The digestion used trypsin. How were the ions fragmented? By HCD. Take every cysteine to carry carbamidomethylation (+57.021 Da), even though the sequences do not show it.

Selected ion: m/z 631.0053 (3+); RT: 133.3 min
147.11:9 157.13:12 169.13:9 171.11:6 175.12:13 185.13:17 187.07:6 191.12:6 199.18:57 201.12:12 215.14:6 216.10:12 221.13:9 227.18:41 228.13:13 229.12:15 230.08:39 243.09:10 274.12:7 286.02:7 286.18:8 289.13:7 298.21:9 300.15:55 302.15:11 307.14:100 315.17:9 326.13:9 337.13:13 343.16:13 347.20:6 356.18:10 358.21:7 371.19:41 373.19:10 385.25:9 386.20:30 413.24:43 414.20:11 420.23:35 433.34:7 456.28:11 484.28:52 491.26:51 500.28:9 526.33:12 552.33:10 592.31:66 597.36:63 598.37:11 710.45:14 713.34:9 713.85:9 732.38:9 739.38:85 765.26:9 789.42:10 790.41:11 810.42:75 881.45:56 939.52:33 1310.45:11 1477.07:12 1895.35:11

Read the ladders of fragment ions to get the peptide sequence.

A neutral mass of 1889.994 Da follows from the precursor at m/z 631.0053 with charge 3+.

y ions in order from the C-terminus, measured from water plus a proton (19.018):
y1 147.11: +128.09 = K
y2 307.14: +160.03 = C(+57.02)
y3 420.23: +113.09 = L/I
y4 491.26: +71.03 = A
y5 592.31: +101.05 = T
y6 739.38: +147.07 = F
y7 810.42: +71.04 = A
y8 881.45: +71.03 = A
How far from the last y ion to MH+? 1009.55 = a gap (residues unknown)

We read the b series from the N-terminus, starting from a proton (1.007):
b2 227.18: +226.17 = a gap consistent with L/I + L/I
b3 298.21: +71.03 = A
b4 413.24: +115.03 = D
b5 526.33: +113.09 = L/I
b6 597.36: +71.03 = A
b7 710.45: +113.09 = L/I
b9 939.52: +229.07 = a gap consistent with D + N

Between the cleavages of b 939.52 and y 881.45, by the precursor mass: 71.04 = A

What the steps support is <gap 226.17>ADLAL<gap 229.07>AAAFTALCK; they leave the rest open. L is written for L/I.

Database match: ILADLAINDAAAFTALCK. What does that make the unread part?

Gap 226.17 -> IL (226.168)
Gap 229.07 -> ND (229.070)
The peptide's calculated mass is 1889.992 Da.

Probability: 0.99
Peak labels: 147.11 [y1], 157.13 [int. LA-CO], 185.13 [int. LA], 187.07 [int. AD], 199.18 [a2], 201.12 [int. DL-CO], 227.18 [b2], 228.13 [int. IN], 229.12 [int. DL], 230.08 [int. ND], 274.12 [int. LC], 286.18 [int. TAL], 289.13 [y2-H2O], 298.21 [b3], 300.15 [int. LAD], 307.14 [y2], 343.16 [int. IND], 371.19 [int. ADLA], 385.25 [a4], 413.24 [b4], 414.20 [int. AIND], 420.23 [y3], 491.26 [y4], 526.33 [b5], 592.31 [y5], 597.36 [b6], 710.45 [b7], 739.38 [y6], 810.42 [y7], 881.45 [y8], 939.52 [b9]